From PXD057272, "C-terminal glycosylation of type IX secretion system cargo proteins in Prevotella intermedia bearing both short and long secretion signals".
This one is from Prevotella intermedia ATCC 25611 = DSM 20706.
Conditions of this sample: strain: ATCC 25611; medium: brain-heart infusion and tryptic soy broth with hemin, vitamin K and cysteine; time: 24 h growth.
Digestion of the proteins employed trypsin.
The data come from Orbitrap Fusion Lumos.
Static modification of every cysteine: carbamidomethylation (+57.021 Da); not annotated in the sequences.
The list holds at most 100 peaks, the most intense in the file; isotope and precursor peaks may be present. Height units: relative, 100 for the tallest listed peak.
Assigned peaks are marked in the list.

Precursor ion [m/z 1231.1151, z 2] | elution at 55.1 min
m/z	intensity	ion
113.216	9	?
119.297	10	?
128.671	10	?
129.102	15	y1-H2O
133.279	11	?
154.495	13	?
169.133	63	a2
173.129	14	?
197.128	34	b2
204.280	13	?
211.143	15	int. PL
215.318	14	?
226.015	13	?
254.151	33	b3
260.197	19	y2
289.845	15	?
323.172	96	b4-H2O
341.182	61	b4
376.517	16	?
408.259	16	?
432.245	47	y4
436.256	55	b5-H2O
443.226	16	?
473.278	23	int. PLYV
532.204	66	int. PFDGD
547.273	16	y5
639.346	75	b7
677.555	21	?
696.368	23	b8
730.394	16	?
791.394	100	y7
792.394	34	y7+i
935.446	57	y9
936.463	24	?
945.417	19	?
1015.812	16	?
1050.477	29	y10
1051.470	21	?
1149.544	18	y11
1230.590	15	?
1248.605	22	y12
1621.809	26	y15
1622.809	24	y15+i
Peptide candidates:
1) (+26.02)-GIGSINAGGSPLYVVDGSPFDGDIK | highly likely
Mods: an acetaldehyde adduct on the N-terminus; Bond coverage: 14 of 24; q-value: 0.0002; Neutral mass: 2460.216 Da; Residues the ladder does not order: G1-I2, I5-A7, G9-S10, P11-Y13, G17-S18, P19-F20, G22-D23, I24-K25